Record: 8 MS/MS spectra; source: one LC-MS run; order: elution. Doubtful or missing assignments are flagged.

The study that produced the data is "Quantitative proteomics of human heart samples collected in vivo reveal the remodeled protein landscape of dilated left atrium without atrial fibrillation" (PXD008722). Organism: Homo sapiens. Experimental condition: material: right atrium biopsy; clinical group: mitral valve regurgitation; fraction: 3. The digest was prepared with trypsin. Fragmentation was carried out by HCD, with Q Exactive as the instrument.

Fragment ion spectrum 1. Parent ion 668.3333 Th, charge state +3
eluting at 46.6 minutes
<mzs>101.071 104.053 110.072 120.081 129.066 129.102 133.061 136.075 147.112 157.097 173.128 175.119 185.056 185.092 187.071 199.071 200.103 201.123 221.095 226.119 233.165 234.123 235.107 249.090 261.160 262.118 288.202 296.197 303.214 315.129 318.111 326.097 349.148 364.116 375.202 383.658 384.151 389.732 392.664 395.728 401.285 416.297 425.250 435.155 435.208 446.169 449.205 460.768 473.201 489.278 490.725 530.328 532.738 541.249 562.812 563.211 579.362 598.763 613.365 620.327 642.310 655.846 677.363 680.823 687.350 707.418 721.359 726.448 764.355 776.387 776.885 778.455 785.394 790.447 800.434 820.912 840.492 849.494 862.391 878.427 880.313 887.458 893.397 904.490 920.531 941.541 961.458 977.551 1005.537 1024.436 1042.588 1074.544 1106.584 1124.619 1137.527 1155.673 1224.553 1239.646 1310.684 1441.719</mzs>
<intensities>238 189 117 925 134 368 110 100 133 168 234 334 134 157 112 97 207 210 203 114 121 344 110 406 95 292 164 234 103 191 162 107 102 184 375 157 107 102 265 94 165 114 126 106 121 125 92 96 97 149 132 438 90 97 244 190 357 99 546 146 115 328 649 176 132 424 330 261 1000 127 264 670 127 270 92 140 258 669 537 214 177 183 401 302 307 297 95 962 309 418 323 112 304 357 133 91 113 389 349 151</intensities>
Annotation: 175.119 -> y1 | 288.202 -> y2 | 401.285 -> y3 | 530.328 -> y4 | 677.363 -> y5 | 790.447 -> y6 | 395.728 -> y6++ | 904.490 -> y7 | 1005.537 -> y8 | 1106.584 -> y9 | 887.458 -> y15++ | 473.201 -> b4 | 349.148 -> b6++ | 392.664 -> b7++ | 449.205 -> b8++ | 613.365 -> y5-CH4SO | 726.448 -> y6-CH4SO | 840.492 -> y7-CH4SO | 941.541 -> y8-CH4SO | 1042.588 -> y9-CH4SO | 1155.673 -> y10-CH4SO | 383.658 -> b7-H2O++ | 384.151 -> b7-NH3++ | 490.725 -> b9-H2O++ | 541.249 -> b10-H2O++ | 598.763 -> b11-NH3++ | 104.053 -> immonium M | 110.072 -> immonium H
First choice: N(+0.98)NKDSHSLTTNIM(+15.99)EILR
Estimated confidence: 0.50
Alternatives: NN(+0.98)KDSHSLTTNIM(+15.99)EILR (confidence 0.45)

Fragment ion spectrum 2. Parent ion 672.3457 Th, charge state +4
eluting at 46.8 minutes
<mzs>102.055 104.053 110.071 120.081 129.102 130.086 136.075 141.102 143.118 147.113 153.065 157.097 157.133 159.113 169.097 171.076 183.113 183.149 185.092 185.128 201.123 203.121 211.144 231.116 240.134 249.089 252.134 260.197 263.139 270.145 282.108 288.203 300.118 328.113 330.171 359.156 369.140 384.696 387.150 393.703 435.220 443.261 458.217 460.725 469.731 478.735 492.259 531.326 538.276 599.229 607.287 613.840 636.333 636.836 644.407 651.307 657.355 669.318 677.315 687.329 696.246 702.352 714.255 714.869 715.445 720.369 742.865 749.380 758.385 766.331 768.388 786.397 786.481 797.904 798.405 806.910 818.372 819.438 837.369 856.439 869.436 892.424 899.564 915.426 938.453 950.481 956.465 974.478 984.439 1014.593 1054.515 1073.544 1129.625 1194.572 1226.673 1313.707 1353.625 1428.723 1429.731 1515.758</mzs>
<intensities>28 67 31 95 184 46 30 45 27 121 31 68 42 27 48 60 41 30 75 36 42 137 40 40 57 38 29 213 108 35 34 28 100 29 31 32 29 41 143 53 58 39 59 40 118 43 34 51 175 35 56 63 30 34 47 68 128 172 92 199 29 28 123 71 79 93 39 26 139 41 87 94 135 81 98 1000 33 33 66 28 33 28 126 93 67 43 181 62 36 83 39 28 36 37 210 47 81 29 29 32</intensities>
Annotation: 147.113 -> y1 | 260.197 -> y2 | 531.326 -> y4 | 644.407 -> y5 | 715.445 -> y6 | 786.481 -> y7 | 899.564 -> y8 | 1014.593 -> y9 | 1129.625 -> y10 | 1226.673 -> y11 | 613.840 -> y11++ | 1313.707 -> y12 | 657.355 -> y12++ | 1428.723 -> y13 | 714.869 -> y13++ | 1515.758 -> y14 | 758.385 -> y14++ | 806.910 -> y15++ | 538.276 -> y15+++ | 856.439 -> y16++ | 950.481 -> y18++ | 687.329 -> b7 | 786.397 -> b8 | 393.703 -> b8++ | 974.478 -> b10 | 1073.544 -> b11 | 129.102 -> y1-H2O | 130.086 -> y1-NH3 | 749.380 -> y14-H2O++ | 797.904 -> y15-H2O++ | 798.405 -> y15-NH3++ | 669.318 -> b7-H2O | 768.388 -> b8-H2O | 384.696 -> b8-H2O++ | 869.436 -> b9-H2O | 435.220 -> b9-H2O++ | 956.465 -> b10-H2O | 478.735 -> b10-H2O++ | 102.055 -> a1 | 157.097 -> internal GV | 157.133 -> internal IA-CO | 183.113 -> internal VT-H2O | 185.092 -> internal PS | 185.128 -> internal IA | 201.123 -> internal VT | 282.108 -> internal PSD-H2O | 300.118 -> internal PSD | 328.113 -> internal PDD | 387.150 -> internal PSDS | 599.229 -> internal PSDSPD | 1429.731 -> y13 M+1
First choice: EDKGTGVVTSVPSDSPDDIAALRDLK picked at isotope +1
Estimated confidence: 0.99
Elemental formula: C113H189N31O44; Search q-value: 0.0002

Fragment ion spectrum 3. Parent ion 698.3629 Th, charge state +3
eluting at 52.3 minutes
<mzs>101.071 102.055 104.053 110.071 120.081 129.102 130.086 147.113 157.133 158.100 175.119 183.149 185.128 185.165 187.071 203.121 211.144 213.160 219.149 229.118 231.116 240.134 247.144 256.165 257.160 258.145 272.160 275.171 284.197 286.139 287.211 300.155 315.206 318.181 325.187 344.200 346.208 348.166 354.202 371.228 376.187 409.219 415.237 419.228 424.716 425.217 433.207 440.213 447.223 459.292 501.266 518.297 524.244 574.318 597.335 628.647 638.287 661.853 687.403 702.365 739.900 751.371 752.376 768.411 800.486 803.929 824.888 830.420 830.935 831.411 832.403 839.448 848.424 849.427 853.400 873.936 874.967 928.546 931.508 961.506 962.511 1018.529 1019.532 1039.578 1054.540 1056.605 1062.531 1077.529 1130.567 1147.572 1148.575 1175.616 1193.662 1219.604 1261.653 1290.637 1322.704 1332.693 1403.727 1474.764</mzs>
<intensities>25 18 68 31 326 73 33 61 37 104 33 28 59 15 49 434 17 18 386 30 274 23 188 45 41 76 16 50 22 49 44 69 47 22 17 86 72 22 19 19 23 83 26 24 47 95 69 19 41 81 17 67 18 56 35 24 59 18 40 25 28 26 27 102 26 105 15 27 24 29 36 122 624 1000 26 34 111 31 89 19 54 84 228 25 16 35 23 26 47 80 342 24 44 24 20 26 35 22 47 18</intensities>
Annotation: none made
First choice: no peptide assigned

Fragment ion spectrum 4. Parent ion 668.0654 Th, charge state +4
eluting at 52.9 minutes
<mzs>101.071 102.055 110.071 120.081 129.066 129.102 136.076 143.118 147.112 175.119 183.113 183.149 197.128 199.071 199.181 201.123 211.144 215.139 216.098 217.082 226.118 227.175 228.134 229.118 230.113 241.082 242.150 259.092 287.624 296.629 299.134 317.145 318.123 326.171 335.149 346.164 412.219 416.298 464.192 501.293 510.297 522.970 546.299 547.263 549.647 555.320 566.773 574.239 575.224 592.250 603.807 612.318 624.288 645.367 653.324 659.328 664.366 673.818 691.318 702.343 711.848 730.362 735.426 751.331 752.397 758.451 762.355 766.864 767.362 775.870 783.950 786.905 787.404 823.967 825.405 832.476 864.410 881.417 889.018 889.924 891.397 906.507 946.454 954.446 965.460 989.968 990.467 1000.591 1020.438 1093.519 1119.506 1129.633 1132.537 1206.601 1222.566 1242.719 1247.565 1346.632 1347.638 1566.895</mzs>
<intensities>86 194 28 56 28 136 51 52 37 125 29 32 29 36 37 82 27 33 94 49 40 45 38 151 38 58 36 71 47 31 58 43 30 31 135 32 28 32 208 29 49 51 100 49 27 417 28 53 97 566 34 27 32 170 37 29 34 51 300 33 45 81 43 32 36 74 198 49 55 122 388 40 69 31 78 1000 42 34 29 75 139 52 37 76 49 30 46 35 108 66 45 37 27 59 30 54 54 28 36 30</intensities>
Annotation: 175.119 -> y1 | 335.149 -> y2 | 464.192 -> y3 | 592.250 -> y4 | 296.629 -> y4++ | 691.318 -> y5 | 346.164 -> y5++ | 762.355 -> y6 | 891.397 -> y7 | 1020.438 -> y8 | 1119.506 -> y9 | 129.102 -> b2++ | 751.331 -> b6 | 864.410 -> b7 | 965.460 -> b8 | 1093.519 -> b9 | 547.263 -> b9++ | 1206.601 -> b10 | 603.807 -> b10++ | 775.870 -> b13++ | 825.405 -> b14++ | 889.924 -> b15++ | 954.446 -> b16++ | 989.968 -> b17++ | 318.123 -> y2-NH3 | 574.239 -> y4-H2O | 575.224 -> y4-NH3 | 287.624 -> y4-H2O++ | 702.343 -> b12-H2O++ | 766.864 -> b13-H2O++ | 767.362 -> b13-NH3++ | 881.417 -> b15-NH3++ | 101.071 -> immonium Q | 102.055 -> immonium E | 990.467 -> b17++ M+1
First choice: KKM(+31.99)ESDLTQLQSEVEEAVQEC(+57.02)R
Estimated confidence: 0.85
Alternatives: none of these (confidence 0.15)
Elemental formula: C107H181N31O44S2; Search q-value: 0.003

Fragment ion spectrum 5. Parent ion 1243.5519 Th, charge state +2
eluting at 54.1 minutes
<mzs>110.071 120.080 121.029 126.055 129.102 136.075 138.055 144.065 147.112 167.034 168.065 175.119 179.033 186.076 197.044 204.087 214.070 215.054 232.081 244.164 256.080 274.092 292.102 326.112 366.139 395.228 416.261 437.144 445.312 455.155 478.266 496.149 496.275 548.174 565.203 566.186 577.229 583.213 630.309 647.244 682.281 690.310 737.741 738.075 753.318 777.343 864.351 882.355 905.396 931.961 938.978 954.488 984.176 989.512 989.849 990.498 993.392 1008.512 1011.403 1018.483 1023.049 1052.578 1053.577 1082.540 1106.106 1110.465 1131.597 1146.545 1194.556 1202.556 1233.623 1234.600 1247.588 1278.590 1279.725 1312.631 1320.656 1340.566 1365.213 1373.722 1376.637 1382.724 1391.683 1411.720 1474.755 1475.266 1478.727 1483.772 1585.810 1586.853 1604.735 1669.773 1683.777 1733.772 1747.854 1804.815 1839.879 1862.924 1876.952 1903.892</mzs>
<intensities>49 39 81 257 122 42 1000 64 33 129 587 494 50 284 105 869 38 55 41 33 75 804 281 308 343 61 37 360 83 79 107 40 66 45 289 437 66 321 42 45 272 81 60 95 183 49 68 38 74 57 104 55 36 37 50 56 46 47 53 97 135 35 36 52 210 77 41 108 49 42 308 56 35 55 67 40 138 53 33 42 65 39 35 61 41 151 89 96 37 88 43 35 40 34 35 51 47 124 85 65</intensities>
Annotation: 175.119 -> y1 | 326.112 -> y2 | 455.155 -> y3 | 583.213 -> y4 | 682.281 -> y5 | 753.318 -> y6 | 882.355 -> y7 | 1011.403 -> y8 | 1110.465 -> y9 | 1340.566 -> y11 | 577.229 -> b5 | 690.310 -> b6 | 777.343 -> b7 | 905.396 -> b8 | 1018.483 -> b9 | 1146.545 -> b10 | 1247.588 -> b11 | 1376.637 -> b12 | 1604.735 -> b14 | 1733.772 -> b15 | 1804.815 -> b16 | 1903.892 -> b17 | 437.144 -> y3-H2O | 565.203 -> y4-H2O | 566.186 -> y4-NH3 | 864.351 -> y7-H2O | 993.392 -> y8-H2O | 954.488 -> b9-CH4SO | 1082.540 -> b10-CH4SO | 1312.631 -> b12-CH4SO
First choice: KM(+15.99)DADLSQLQTEVEEAVQEC(+47.98)R
Estimated confidence: 0.90
Elemental formula: C98H164N28O43S2

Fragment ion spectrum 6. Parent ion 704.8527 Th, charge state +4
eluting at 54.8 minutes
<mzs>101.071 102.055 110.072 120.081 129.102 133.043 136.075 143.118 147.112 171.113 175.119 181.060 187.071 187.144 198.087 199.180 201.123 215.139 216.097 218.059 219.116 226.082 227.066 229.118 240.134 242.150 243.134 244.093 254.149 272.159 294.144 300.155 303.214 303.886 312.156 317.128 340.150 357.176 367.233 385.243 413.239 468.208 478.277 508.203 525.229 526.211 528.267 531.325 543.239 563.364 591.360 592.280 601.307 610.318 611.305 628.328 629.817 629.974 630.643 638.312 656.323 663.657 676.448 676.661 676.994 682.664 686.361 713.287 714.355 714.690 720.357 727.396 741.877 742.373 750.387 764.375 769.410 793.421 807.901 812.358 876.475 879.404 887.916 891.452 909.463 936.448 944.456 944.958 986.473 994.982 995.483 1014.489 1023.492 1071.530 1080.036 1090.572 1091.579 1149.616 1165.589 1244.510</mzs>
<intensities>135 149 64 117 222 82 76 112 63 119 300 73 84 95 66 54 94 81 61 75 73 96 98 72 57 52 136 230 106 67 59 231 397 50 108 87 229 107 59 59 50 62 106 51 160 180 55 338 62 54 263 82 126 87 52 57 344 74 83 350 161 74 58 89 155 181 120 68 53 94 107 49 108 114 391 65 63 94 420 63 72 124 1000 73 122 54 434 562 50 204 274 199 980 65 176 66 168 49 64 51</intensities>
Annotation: 175.119 -> y1 | 303.214 -> y2 | 531.325 -> y4 | 793.421 -> y6 | 601.307 -> y9++ | 629.817 -> y10++ | 686.361 -> y11++ | 750.387 -> y12++ | 807.901 -> y13++ | 887.916 -> y14++ | 592.280 -> y14+++ | 944.456 -> y15++ | 629.974 -> y15+++ | 994.982 -> y16++ | 663.657 -> y16+++ | 1023.492 -> y17++ | 682.664 -> y17+++ | 1080.036 -> y18++ | 720.357 -> y18+++ | 244.093 -> b2 | 357.176 -> b3 | 543.239 -> b5 | 656.323 -> b6 | 769.410 -> b7 | 741.877 -> y12-NH3++ | 879.404 -> y14-NH3++ | 986.473 -> y16-NH3++ | 1014.489 -> y17-H2O++ | 1071.530 -> y18-NH3++ | 226.082 -> b2-H2O | 227.066 -> b2-NH3 | 340.150 -> b3-NH3 | 468.208 -> b4-H2O | 525.229 -> b5-H2O | 526.211 -> b5-NH3 | 638.312 -> b6-H2O | 909.463 -> b9-H2O | 101.071 -> a1 | 216.097 -> a2 | 628.328 -> a6 | 143.118 -> internal GL-CO | 171.113 -> internal GL | 187.071 -> internal EG | 187.144 -> internal TL-CO | 201.123 -> internal DL-CO | 215.139 -> internal TL | 229.118 -> internal DL | 242.150 -> internal QI | 243.134 -> internal LE | 254.149 -> internal IGT-H2O | 272.159 -> internal IGT | 300.155 -> internal LEG | 385.243 -> internal LIGT | 413.239 -> internal LEGL | 102.055 -> immonium E | 110.072 -> immonium H | 120.081 -> immonium F | 133.043 -> immonium C(cam) | 742.373 -> y12-NH3++ M+1 | 944.958 -> y15++ M+1 | 995.483 -> y16++ M+1
First choice: QDLEGLIGTLC(+57.02)DQIGHRDFDVEKR picked at isotope +2
Estimated confidence: 0.99
Elemental formula: C119H192N36O41S; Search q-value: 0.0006

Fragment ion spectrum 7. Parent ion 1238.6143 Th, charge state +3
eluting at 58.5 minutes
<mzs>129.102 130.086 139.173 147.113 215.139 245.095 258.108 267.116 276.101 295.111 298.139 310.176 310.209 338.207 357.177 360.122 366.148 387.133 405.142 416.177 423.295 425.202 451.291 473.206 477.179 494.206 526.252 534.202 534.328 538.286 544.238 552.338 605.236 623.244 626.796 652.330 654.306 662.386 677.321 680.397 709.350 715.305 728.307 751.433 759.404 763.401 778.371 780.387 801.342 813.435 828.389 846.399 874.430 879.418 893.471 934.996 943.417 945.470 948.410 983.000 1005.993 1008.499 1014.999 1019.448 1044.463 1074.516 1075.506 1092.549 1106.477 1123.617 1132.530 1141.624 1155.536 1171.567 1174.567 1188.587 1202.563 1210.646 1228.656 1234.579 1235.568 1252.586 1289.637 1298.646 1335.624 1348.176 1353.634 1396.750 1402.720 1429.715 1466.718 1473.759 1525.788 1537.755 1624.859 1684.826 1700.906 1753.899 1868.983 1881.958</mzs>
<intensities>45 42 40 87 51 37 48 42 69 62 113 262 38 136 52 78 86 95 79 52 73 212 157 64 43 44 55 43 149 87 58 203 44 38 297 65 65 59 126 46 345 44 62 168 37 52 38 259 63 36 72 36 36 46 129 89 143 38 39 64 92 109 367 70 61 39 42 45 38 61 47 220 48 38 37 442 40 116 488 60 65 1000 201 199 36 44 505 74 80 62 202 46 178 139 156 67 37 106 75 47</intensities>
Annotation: 147.113 -> y1 | 310.176 -> y2 | 425.202 -> y3 | 538.286 -> y4 | 652.330 -> y5 | 709.350 -> y6 | 780.387 -> y7 | 893.471 -> y8 | 1008.499 -> y9 | 1155.536 -> y10 | 1252.586 -> y11 | 626.796 -> y11++ | 1353.634 -> y12 | 677.321 -> y12++ | 1466.718 -> y13 | 1537.755 -> y14 | 1684.826 -> y15 | 129.102 -> y1-H2O | 130.086 -> y1-NH3 | 1188.587 -> y11-CH4SO | 1234.579 -> y11-H2O | 1235.568 -> y11-NH3 | 1289.637 -> y12-CH4SO | 1335.624 -> y12-H2O | 1402.720 -> y13-CH4SO | 1473.759 -> y14-CH4SO | 338.207 -> b3-NH3 | 451.291 -> b4-NH3 | 552.338 -> b5-NH3 | 680.397 -> b6-NH3 | 751.433 -> b7-NH3 | 1141.624 -> b10-NH3 | 1228.656 -> b11-NH3 | 1396.750 -> b13-NH3 | 1525.788 -> b14-NH3 | 763.401 -> b14-NH3++ | 1624.859 -> b15-NH3 | 1753.899 -> b16-NH3 | 1881.958 -> b17-NH3 | 215.139 -> internal LT | 245.095 -> internal PM(+15.99) | 258.108 -> internal EQ | 298.139 -> internal PAE | 357.177 -> internal VEQ | 360.122 -> internal PM(+15.99)D | 416.177 -> internal TQAD | 473.206 -> internal PM(+15.99)DL | 526.252 -> internal PAEVE | 654.306 -> internal PAEVEQ
First choice: QLLLTQADKFSPAEVEQMFALTPM(+15.99)DLAGNIDYK
Estimated confidence: 0.40
Alternatives: none of these (confidence 0.60)

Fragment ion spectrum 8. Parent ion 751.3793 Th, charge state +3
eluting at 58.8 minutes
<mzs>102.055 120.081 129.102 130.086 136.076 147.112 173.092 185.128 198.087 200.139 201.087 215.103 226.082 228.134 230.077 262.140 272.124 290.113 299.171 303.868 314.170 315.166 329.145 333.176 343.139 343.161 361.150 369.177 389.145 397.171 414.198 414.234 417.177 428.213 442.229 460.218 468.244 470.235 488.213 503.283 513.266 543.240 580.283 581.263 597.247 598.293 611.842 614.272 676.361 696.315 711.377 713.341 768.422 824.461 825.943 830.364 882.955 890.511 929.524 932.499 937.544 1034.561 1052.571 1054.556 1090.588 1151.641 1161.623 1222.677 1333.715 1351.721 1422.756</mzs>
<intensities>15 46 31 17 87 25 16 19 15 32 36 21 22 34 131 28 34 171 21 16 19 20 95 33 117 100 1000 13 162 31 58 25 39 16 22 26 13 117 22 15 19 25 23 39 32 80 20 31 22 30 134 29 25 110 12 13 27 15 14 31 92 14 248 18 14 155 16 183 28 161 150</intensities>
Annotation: 147.112 -> y1 | 262.140 -> y2 | 333.176 -> y3 | 470.235 -> y4 | 598.293 -> y5 | 711.377 -> y6 | 824.461 -> y7 | 937.544 -> y8 | 1052.571 -> y9 | 1151.641 -> y10 | 1222.677 -> y11 | 611.842 -> y11++ | 1351.721 -> y12 | 676.361 -> y12++ | 1422.756 -> y13 | 768.422 -> y14++ | 882.955 -> y16++ | 932.499 -> y17++ | 226.082 -> b3 | 389.145 -> b4 | 488.213 -> b5 | 830.364 -> b8 | 129.102 -> y1-H2O | 130.086 -> y1-NH3 | 315.166 -> y3-H2O | 580.283 -> y5-H2O | 581.263 -> y5-NH3 | 1034.561 -> y9-H2O | 1333.715 -> y12-H2O | 198.087 -> a3 | 361.150 -> a4 | 460.218 -> a5 | 173.092 -> internal AE-CO | 185.128 -> internal LA | 200.139 -> internal NL-CO | 201.087 -> internal AE | 215.103 -> internal VD | 228.134 -> internal NL | 230.077 -> internal DN | 272.124 -> internal AEA | 299.171 -> internal NLA | 314.170 -> internal LAE | 329.145 -> internal VDN | 343.161 -> internal DNL | 414.198 -> internal DNLA | 417.177 -> internal D(-18.01)GYV | 428.213 -> internal NLAE | 442.229 -> internal VDNL | 102.055 -> immonium E | 136.076 -> immonium Y
First choice: AD(-18.01)GYVDNLAEAVDLLLQHADK
Estimated confidence: 0.85
Alternatives: none of these (confidence 0.15)
Elemental formula: C99H154N26O34; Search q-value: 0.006